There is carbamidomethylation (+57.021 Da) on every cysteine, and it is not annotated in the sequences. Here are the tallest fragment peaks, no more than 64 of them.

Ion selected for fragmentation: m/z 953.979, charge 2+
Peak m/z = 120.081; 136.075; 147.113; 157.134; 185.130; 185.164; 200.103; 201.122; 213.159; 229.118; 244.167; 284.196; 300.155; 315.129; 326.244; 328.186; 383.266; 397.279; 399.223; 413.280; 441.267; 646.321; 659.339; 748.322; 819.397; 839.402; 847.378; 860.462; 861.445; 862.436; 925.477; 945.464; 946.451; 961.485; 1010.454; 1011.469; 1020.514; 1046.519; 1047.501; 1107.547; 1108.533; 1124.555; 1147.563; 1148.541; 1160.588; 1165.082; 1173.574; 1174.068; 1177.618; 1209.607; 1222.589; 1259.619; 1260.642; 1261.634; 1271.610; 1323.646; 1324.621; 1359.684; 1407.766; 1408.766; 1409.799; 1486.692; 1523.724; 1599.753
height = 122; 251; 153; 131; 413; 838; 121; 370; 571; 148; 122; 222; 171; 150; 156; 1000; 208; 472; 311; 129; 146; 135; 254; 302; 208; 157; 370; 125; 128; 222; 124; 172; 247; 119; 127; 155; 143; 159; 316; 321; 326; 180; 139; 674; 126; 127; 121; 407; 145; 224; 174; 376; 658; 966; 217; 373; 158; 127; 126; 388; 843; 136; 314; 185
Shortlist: {"LAAQDFLTTVVEQDNN[Deamidated]K": "75%", "LAAQDFLTTVVEQDN[Deamidated]NK": "20%"}
Measured neutral mass: 1905.943 Da
Fragment annotation (best match): imm F = 120.081 | y1+ = 147.113 | a2+ = 157.134 | b2+ = 185.130 | int. AQD = 315.129 | int. VVE = 328.186 | b6+ = 646.321 | y6+ = 748.322 | y7+ = 847.378 | b8+ = 860.462 | parent-NH3++ = 945.464 | y8+ = 946.451 | b9+ = 961.485 | y9+ = 1047.501 | y10+ = 1148.541 | y11+ = 1261.634 | y13+ = 1523.724

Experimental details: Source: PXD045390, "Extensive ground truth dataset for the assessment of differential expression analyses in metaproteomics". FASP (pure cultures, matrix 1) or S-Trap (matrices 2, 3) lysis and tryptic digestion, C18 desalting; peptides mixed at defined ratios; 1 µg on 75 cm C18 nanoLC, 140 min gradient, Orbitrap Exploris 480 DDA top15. enzyme=trypsin. The fragmentation method was HCD, and the measurements were made on Orbitrap Exploris 480.